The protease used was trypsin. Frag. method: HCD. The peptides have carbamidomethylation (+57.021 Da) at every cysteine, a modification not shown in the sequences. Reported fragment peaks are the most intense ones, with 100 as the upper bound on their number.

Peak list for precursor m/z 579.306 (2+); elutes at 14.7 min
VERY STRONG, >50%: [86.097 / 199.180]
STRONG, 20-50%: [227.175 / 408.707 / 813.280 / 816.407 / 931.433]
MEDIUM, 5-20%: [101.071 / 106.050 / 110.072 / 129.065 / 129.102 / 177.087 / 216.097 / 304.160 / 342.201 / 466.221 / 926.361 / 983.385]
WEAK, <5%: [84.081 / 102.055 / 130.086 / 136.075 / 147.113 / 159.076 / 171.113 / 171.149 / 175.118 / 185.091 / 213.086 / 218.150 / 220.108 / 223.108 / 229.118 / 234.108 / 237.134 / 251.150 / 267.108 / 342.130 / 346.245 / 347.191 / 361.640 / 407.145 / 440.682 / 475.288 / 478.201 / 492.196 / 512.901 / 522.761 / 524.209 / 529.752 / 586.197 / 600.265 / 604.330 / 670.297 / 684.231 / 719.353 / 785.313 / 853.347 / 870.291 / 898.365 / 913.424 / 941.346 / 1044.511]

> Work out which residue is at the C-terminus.
Lysine, i.e. K.

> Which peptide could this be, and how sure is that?
IIDPDEEKAK, 0.99

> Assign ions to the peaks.
84.081: immonium K-NH3 | 86.097: immonium L/I | 102.055: immonium E | 129.102: y1-H2O | 130.086: y1-NH3 | 147.113: y1 | 185.091: int(DP-CO) | 199.180: a2 | 213.086: int(DP) | 218.150: y2 | 227.175: b2 | 229.118: int(ID) | 342.130: int(PDE) | 342.201: b3 | 346.245: y3 | 408.707: y7++ | 466.221: y8++ | 475.288: y4 | 522.761: y9++ | 604.330: y5 | 719.353: y6 | 816.407: y7 | 913.424: y8-H2O | 931.433: y8 | 1044.511: y9

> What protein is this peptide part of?
RING-type E3 ubiquitin-protein ligase PPIL2 (PPIL2, Q13356), residues 181 to 190.

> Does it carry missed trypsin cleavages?
The enzyme failed to cut after K8, giving a count of 1.

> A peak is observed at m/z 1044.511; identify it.
The annotation at m/z 1044.511 is y9, which stands for the last 9 residues (IDPDEEKAK), charge 1+.

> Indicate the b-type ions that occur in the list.
b2 and b3.